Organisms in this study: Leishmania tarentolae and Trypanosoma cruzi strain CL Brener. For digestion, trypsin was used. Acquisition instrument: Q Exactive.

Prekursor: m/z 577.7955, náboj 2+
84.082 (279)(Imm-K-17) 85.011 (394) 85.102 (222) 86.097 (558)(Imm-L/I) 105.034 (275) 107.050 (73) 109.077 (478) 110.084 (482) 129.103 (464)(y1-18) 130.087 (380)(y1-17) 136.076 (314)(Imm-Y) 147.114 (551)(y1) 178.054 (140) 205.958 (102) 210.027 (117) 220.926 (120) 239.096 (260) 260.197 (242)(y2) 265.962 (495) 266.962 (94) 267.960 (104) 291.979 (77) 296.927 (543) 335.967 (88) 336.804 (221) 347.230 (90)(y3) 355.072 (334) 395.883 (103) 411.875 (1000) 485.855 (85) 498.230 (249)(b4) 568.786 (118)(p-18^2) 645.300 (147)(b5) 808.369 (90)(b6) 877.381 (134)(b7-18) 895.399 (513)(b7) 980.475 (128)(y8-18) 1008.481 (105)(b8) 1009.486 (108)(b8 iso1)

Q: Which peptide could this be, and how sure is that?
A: RPEDFYSLK (prob. 99%)

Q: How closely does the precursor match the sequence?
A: Against the calculated m/z of 577.7957, the error is -0.3 ppm.

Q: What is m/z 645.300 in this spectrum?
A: Peak at m/z 645.300, assigned b5: the first 5 residues (RPEDF), charge 1+.

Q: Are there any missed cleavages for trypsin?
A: Count: 0.

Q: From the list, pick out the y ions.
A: y1, y2 and y3.